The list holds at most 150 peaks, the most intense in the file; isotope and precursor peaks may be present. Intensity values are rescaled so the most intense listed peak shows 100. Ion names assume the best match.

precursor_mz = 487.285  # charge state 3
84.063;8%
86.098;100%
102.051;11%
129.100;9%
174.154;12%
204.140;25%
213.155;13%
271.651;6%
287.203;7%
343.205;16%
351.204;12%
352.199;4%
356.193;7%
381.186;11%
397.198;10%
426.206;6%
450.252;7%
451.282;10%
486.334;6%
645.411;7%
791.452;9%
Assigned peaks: imm. L/I (86.098) | y(1)-H2O (129.100) | y(2) (204.140) | y(3) (351.204) | b(4) (356.193) | b(5)-NH3 (426.206) | y(6)-NH3 (645.411) | y(7) (791.452)
Peptide call: LGANSLLELVVFGK (0.90)
Modifications: none | Molecular formula: C68H114N16O19 | Calculated mass: 1458.8446 Da | Intensity explained: 59% | Protein's organism: Apis mellifera | Precursor neutral mass: 1458.833 Da | Order taken from the database: L1-N4, S5-L7, E8-V11, G13-K14

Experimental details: Sampled organism(s): Apis mellifera. Experimental condition: material: sperm; time: adult male, 2-3 weeks after emergence; method: MudPIT, strong cation exchange then C18, Agilent QTOF. The protease here was trypsin.